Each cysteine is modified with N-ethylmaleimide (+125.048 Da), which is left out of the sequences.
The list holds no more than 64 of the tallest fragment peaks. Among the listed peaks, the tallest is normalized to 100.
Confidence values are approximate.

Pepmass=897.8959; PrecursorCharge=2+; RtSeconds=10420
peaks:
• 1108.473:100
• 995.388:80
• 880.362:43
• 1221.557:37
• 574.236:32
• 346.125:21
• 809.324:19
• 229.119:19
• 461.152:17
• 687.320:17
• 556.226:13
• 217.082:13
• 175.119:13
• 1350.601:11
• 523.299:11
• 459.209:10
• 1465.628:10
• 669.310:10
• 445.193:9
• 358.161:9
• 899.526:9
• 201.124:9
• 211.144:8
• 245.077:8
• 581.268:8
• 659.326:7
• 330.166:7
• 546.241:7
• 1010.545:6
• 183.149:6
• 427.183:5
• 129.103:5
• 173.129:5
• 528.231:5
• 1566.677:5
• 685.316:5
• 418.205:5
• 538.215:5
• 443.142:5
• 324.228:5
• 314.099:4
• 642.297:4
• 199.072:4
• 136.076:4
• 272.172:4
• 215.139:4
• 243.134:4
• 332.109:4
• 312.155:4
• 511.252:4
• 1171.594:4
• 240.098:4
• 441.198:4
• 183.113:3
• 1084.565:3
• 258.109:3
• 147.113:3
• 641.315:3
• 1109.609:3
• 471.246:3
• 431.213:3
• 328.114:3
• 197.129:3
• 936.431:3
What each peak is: y1 at 175.12; y3 at 418.21; y4 at 581.27; y5 at 809.32; y6 at 880.36; y7 at 995.39; y8 at 1108.47; y9 at 1221.56; y10 at 1350.60; y11 at 1465.63; y12 at 1566.68; b2 at 229.12; b3 at 330.17; b4 at 445.19; b5 at 574.24; b6 at 687.32; b3-H2O at 312.16; b4-H2O at 427.18; b5-H2O at 556.23; b6-H2O at 669.31; a2 at 201.12; a5 at 546.24; a6 at 659.33; internal DT-H2O at 199.07; internal EI-CO at 215.14; internal DT at 217.08; internal EI at 243.13; internal DE at 245.08; internal DTD-H2O at 314.10; internal TDE-H2O at 328.11; internal DTD at 332.11; internal TDE at 346.13; internal DEI at 358.16; internal TDEI at 459.21; internal DTDE at 461.15; internal DEII at 471.25; immonium Y at 136.08
Shortlist: {"LDTDEIIDACYNER": "confident"}
Mods: only the fixed ones
Chemical formula: C75H115N19O30S
Precursor mass error: -0.3 ppm
Intensity explained: 82%
Bond coverage: 11 of 13
Order not shown by the fragments: L1-D2, N12-E13

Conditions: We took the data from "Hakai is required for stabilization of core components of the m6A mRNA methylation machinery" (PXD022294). Organism: Drosophila melanogaster. Experimental condition: strain: S2R+; material: cells; genotype: control knockdown (lacZ dsRNA). Digest: trypsin. Spectra were acquired by HCD fragmentation; the instrument was Q Exactive Plus.